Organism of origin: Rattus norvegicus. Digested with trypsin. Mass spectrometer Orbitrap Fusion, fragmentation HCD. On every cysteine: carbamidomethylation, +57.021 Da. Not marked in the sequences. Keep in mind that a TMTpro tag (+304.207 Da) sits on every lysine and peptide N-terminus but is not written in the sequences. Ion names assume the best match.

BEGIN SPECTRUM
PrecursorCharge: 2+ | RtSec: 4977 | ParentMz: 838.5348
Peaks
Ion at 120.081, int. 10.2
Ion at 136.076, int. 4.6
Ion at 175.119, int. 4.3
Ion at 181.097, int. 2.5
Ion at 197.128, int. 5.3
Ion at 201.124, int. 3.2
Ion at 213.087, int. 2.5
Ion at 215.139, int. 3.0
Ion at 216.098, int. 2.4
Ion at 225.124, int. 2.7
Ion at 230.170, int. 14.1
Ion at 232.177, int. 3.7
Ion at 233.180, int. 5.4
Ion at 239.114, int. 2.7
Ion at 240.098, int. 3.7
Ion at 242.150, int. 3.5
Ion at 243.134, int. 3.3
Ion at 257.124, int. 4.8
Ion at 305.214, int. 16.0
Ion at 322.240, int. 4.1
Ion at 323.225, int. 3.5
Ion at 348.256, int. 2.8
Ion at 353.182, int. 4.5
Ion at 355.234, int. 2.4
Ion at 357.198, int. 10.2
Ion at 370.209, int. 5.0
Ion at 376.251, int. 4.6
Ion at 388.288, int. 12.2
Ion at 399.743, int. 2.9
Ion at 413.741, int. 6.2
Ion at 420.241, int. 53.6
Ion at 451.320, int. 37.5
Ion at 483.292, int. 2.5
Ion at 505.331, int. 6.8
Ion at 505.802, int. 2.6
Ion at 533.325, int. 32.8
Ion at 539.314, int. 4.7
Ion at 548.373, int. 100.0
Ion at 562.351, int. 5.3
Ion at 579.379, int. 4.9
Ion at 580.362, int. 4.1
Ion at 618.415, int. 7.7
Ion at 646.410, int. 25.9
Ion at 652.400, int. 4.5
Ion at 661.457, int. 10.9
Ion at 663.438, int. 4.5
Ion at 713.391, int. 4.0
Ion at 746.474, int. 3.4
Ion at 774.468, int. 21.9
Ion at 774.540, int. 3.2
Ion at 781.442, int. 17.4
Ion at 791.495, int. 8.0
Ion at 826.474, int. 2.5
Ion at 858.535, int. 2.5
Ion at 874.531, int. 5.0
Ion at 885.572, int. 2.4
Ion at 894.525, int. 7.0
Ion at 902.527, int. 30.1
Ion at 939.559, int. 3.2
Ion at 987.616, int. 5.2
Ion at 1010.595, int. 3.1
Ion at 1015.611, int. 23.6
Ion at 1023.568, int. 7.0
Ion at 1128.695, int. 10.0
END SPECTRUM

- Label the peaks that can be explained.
  242.150 internal-LQ
257.124 internal-QQ
305.214 intact tag
355.234 internal-LLQ
370.209 internal-LQQ
420.241 b1
451.320 y1
483.292 internal-LLQQ
505.331 a2
533.325 b2
548.373 y2
618.415 a3
646.410 b3
661.457 y3
746.474 a4
774.468 b4
774.540 y4
874.531 a5
885.572 y5-NH3
902.527 b5
987.616 a6
1015.611 b6
1128.695 b7

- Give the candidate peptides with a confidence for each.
  DLLQQLLPK - 99%